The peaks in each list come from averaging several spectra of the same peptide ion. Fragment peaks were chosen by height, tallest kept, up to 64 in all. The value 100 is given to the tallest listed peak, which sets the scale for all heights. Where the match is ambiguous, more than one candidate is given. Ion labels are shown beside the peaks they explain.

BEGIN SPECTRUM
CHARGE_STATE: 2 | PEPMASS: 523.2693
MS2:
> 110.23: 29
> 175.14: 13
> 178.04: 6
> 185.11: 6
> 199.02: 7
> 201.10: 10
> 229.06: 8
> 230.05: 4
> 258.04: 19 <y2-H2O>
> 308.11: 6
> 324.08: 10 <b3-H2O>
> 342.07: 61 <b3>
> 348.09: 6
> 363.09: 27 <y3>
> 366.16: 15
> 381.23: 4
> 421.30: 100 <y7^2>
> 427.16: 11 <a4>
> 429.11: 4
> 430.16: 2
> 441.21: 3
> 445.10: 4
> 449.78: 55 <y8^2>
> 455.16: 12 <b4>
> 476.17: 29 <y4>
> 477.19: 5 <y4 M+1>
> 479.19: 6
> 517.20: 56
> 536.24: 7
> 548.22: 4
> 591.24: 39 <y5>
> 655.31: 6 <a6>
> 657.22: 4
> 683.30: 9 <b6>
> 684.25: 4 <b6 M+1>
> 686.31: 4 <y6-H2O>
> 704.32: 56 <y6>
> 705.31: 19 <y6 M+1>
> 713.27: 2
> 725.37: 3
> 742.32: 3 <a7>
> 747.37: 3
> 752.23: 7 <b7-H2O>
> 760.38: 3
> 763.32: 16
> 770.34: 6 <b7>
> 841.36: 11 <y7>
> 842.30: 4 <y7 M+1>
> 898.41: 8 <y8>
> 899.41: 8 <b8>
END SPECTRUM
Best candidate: FGHIDISEK (0.99)
Modified residues: none
Formula: C47H72N12O15
Matched intensity: 69%
Backbone bonds with an ion: 8 of 8
Stretches of unproven order: none

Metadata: The sample was prepared from Zea mays. MS2 fragmentation method: HCD. Fragments were measured at unit resolution, so match them within 0.5 m/z.